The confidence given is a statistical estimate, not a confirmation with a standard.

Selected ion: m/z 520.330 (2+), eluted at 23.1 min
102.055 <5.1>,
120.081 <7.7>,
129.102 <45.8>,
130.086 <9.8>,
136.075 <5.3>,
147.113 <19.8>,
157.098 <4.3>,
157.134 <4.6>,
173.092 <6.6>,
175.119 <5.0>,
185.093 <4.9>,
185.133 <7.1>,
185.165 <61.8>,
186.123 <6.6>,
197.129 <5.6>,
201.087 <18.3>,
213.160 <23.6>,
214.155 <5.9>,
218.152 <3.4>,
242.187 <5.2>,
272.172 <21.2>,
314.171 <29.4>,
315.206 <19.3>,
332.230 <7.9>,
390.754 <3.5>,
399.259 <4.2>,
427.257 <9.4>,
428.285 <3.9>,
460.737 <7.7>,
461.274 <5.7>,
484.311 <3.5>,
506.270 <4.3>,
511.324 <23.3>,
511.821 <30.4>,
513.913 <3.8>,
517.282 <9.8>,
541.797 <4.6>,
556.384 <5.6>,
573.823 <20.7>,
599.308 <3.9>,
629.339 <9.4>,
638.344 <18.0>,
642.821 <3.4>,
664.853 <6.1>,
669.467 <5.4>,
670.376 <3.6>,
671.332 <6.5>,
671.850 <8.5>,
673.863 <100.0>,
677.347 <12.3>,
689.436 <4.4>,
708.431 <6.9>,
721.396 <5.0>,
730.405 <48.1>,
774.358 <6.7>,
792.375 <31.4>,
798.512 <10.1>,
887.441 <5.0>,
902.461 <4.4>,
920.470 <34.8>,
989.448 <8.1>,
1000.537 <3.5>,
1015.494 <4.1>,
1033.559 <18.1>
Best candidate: QLEIKIPAK
Estimated confidence: near certain
Mods: none; Elemental formula: C48H86N12O13; Calculated monoisotopic mass: 1038.6437 Da; Protein's organism: Cellulophaga lytica
Fragment matches: {"129.102": "y1-H2O", "511.821": "parent-NH3 2+", "511.324": "parent-H2O 2+", "147.113": "y1", "315.206": "y3", "798.512": "y7", "130.086": "y1-NH3", "708.431": "b6-NH3", "214.155": "a2", "556.384": "y5", "669.467": "y6", "102.055": "imm(E)", "428.285": "y4", "390.754": "y7-H2O 2+", "218.152": "y2"}
Likely interfering peptide: VLAELLKDSEEGKK [z=3] - b2 213.160, y3 332.230, y4 461.274, y6 677.347, y7 792.375, y8 920.470, y9 1033.559

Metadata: The study covers Cellulophaga lytica and Pseudosulfitobacter pseudonitzschiae. Sample conditions: material: cells from agar colonies; medium: RMAR agar (1.2% agar). The digest was prepared with trypsin. The measurements used Orbitrap Exploris 480 as the mass spectrometer and HCD for fragmentation.